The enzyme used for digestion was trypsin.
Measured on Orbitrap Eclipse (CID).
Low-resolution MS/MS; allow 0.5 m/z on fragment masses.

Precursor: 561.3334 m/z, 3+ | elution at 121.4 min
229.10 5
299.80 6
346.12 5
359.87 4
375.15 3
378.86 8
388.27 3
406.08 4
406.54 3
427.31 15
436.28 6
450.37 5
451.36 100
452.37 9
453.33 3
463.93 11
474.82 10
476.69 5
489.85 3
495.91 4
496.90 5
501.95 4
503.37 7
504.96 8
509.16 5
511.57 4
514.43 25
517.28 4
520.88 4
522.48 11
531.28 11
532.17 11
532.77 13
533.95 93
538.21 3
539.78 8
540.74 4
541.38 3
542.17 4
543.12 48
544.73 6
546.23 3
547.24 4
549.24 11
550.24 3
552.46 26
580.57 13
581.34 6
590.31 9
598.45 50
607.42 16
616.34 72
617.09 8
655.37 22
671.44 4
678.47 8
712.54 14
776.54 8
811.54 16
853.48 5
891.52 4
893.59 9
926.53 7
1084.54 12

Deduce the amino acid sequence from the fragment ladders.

Converting the precursor at m/z 561.3334 (3+) to neutral mass gives 1680.978 Da.

y series read C-terminus first; origin at water plus a proton (19.018):
y1 451.36: +432.34 = K(+304.21)
y2 598.45: +147.09 = F
y3 655.37: +56.92 = G
What is left from the last y ion to MH+: 1026.62 = a gap, not read here

Beginning at a proton (1.007), read the b ions from the N-terminus:
b(n) 712.54: +711.53 = a gap, not read here
b(n) 811.54: +99.00 = V
b(n) 926.53: +114.99 = D
b(n) 1084.54: +158.01 = perhaps A + S, or G + T (order unknown)
Spacing between the final b ion and MH+ minus water: 579.44 = perhaps F + K(+304.21), or K(+304.21) + M(+15.99) (order unknown)

From b 926.53, y 655.37 and the neutral mass: 101.09 = T

So far the sequence reads [711.53 Da]VDTGFK[TMTpro], with masses in place of the unread parts.

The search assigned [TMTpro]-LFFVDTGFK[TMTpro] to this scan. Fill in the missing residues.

711.53 Da is [TMTpro]-LFF, whose residues add up to 711.428.
Calculated mass 1680.974 Da; observed 1680.978 Da.

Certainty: high, 99%
Peak annotations: 451.36 -> y1; 533.95 -> b7-H2O^2; 616.34 -> b8^2; 598.45 -> y2; 543.12 -> b7^2; 514.43 -> b6^2; 655.37 -> y3; 811.54 -> b4; 607.42 -> b8-H2O^2; 427.31 -> y5-H2O^2; 712.54 -> b3; 1084.54 -> b7; 463.93 -> b5^2; 452.37 -> y1 M+1; 378.86 -> y4^2; 926.53 -> b5; 436.28 -> y5^2